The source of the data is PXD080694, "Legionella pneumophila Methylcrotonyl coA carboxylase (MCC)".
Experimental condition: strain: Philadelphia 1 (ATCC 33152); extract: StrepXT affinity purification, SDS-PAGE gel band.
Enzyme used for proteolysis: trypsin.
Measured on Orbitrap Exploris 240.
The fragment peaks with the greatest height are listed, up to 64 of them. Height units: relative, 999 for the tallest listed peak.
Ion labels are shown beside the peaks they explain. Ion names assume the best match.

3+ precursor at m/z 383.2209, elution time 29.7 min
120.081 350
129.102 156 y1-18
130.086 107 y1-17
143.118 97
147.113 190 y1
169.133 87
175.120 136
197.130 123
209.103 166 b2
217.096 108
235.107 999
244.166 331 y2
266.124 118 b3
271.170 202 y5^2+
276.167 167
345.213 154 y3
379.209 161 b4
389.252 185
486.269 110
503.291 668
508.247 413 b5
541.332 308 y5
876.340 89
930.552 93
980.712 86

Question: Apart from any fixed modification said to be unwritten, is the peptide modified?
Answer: None.

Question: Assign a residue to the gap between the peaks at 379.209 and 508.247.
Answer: The gap equals 129.038 and corresponds to glutamate (E), which has a residue mass of 129.043.

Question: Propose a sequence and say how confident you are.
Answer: AHGIEVPVTPK
Conf.: very strong, 99%

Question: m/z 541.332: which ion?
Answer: Ion: y5. m/z: 541.332. Corresponds to the last 5 residues (PVTPK), charge 1+.

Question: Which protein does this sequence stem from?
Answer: Argininosuccinate synthase (argG, Q5ZY78, Legionella pneumophila), residues 164 to 174.

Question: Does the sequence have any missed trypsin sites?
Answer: Missed sites: 0.